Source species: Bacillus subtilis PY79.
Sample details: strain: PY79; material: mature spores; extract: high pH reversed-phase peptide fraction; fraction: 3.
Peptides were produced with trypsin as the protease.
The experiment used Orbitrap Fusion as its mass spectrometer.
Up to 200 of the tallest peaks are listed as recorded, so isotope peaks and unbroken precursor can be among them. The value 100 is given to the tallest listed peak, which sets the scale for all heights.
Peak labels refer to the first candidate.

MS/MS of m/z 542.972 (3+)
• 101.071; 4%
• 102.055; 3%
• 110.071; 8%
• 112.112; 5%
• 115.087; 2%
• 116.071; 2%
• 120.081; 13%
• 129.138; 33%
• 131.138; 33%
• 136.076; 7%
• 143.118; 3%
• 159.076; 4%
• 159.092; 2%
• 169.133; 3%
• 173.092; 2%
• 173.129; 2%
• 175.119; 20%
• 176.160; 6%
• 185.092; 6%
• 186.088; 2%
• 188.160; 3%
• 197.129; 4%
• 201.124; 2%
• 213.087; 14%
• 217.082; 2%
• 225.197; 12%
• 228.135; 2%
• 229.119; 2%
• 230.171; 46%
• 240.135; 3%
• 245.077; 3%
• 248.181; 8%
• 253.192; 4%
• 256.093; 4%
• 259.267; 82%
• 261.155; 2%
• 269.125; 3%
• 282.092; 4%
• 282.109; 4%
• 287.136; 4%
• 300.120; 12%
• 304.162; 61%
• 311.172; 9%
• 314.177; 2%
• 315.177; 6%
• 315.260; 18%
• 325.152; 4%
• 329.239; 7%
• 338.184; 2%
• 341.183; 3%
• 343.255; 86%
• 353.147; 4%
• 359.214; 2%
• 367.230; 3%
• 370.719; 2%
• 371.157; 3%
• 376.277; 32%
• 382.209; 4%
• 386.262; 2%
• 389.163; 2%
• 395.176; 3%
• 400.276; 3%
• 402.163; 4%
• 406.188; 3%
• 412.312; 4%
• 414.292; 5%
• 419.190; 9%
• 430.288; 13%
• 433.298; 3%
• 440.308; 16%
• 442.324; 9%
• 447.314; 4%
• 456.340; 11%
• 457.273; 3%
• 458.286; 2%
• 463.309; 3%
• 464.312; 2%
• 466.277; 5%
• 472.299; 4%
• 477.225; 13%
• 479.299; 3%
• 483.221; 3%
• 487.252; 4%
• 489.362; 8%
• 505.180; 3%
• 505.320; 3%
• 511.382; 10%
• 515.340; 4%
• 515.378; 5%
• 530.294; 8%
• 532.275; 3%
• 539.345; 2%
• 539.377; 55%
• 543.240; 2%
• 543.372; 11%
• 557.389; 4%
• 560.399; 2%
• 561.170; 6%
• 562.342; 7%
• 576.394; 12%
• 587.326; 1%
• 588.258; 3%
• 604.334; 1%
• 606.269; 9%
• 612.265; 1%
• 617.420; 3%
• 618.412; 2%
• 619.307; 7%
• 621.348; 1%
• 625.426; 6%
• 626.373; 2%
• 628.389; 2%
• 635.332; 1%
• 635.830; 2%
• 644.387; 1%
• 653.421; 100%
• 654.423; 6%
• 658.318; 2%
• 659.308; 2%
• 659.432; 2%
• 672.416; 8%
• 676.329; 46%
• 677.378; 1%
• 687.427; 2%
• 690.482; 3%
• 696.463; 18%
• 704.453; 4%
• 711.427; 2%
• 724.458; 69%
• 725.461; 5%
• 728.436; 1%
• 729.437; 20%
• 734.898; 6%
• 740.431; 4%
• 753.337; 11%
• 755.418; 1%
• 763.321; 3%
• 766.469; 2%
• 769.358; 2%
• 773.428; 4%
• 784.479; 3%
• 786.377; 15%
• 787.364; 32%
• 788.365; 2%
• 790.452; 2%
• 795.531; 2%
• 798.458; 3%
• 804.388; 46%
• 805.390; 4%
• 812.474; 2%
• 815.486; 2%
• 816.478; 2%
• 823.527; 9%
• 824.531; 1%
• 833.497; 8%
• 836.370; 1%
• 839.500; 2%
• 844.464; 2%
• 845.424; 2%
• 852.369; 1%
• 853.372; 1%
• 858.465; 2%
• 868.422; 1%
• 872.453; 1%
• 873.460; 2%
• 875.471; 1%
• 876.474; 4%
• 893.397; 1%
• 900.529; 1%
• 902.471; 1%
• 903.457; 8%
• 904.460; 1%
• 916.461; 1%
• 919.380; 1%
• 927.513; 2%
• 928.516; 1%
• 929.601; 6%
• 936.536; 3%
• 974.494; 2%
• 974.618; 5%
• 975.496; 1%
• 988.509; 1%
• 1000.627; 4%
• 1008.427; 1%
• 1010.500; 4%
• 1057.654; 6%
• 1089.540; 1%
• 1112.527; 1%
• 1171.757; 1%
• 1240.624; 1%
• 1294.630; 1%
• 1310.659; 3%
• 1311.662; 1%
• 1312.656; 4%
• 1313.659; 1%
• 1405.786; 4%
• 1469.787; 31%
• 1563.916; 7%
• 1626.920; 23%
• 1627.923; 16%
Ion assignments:
y1 +R	175.119
y2 +E	304.162
y3 +D	419.190
y4 +L	532.275
y5 +S	619.307
y6 +G	676.329
y7 +Q	804.388
y8 +V	903.457
y9 +A	974.494
b1 +(+229.16)-I	343.255
b2 +P	440.308
b3 +V	539.377
b4 +N	653.421
b5 +A	724.458
b6 +V	823.527
y2-NH3	287.136
y3-NH3	402.163
y6-H2O	658.318
y6-NH3	659.308
y7-H2O	786.377
y7-NH3	787.364
a1	315.260
a2	412.312
a3	511.382
a4	625.426
a5	696.463
a6	795.531
PV-CO internal	169.133
SL-CO internal	173.129
NA internal	186.088
PV internal	197.129
SL internal	201.124
DE-CO internal	217.082
VQ internal	228.135
LD internal	229.119
DE internal	245.077
PVN internal	311.172
PVNA internal	382.209
imm Q	101.071
imm E	102.055
tag ion	230.171
reporter	129.138
reporter	131.138
b4 iso1	654.423
b5 iso1	725.461
y7-NH3 iso1	788.365
y7 iso1	805.390
b6 iso1	824.531
y8 iso1	904.460
y9 iso1	975.496
Proposed sequence: (+229.16)-IPVNAVQGSLDER, almost certain
Calculated mass: 1625.8940 Da; Bond coverage: 12 of 12; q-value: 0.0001; From protein: Uncharacterized protein YugN (yugN, O05246); Protein positions: 55-67; Taxon: Bacillus subtilis; Measured neutral mass: 1625.894 Da
Likely interfering peptide: (+229.16)-LITDGM(+15.99)FEAC(+57.02)AR/3 at m/z 543.60, with y3 406.188, b2 456.340, y4 477.225, b3 557.389, y5 606.269, b4 672.416, b5 729.437, y6 753.337, b6 876.474